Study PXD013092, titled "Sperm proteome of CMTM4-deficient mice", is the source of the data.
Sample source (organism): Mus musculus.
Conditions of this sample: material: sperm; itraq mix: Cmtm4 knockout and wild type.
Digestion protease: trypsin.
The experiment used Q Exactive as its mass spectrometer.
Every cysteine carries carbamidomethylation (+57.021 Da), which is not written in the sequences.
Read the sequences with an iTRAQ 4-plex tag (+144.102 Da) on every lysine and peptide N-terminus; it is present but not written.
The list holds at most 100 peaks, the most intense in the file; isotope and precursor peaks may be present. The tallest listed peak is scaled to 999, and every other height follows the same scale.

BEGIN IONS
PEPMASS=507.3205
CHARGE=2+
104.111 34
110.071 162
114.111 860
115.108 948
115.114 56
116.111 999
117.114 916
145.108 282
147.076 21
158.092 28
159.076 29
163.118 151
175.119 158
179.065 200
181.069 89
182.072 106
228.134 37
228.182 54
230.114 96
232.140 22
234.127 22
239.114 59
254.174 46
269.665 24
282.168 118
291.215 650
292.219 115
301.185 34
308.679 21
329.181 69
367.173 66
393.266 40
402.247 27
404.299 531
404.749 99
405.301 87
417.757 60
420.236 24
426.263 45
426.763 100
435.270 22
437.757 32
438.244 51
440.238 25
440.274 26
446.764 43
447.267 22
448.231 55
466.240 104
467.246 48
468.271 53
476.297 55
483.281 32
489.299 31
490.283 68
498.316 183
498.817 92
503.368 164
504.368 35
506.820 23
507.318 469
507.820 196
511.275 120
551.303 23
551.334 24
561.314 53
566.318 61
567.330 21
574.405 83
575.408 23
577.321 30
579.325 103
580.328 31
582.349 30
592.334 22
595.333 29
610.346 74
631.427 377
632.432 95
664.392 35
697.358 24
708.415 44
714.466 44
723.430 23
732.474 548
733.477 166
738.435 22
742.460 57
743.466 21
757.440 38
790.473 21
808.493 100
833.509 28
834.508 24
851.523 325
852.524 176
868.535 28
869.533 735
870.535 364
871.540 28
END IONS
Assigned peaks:
mz,ion
110.071,immonium H
114.111,reporter ion
115.108,reporter ion
115.114,reporter ion
116.111,reporter ion
117.114,reporter ion
145.108,cleaved tag
159.076,int. TG
228.134,int. GAV
230.114,int. TGA
254.174,a1
282.168,b1
291.215,y1
292.219,y1 M+1
329.181,int. TGAV
404.299,y2
405.301,y2 M+1
440.238,b3
483.281,a4
498.316,parent-H2O 2+
498.817,parent-H2O 2+ M+1
503.368,y3
504.368,y3 M+1
507.318,parent 2+
507.820,parent 2+ M+1
511.275,b4
574.405,y4
575.408,y4 M+1
582.349,a5
592.334,b5-H2O
610.346,b5
631.427,y5
632.432,y5 M+1
714.466,y6-H2O
723.430,b6
732.474,y6
733.477,y6 M+1
First choice: HTGAVLK
ID confidence: 99%
Alternative assignments: none
Molecular formula: C40[13C]6H80N12[15N]2O11
Monoisotopic mass: 1012.6273 Da
Error: -0.8 ppm
Explained intensity: 66%
Cleavages seen: 6 of 6
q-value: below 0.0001
Protein match: Dolichyl-diphosphooligosaccharide--protein glycosyltransferase subunit 1 (Rpn1, Q91YQ5)
Organism: Mus musculus
Observed mass: 1012.626 Da
Residues the ladder does not order: none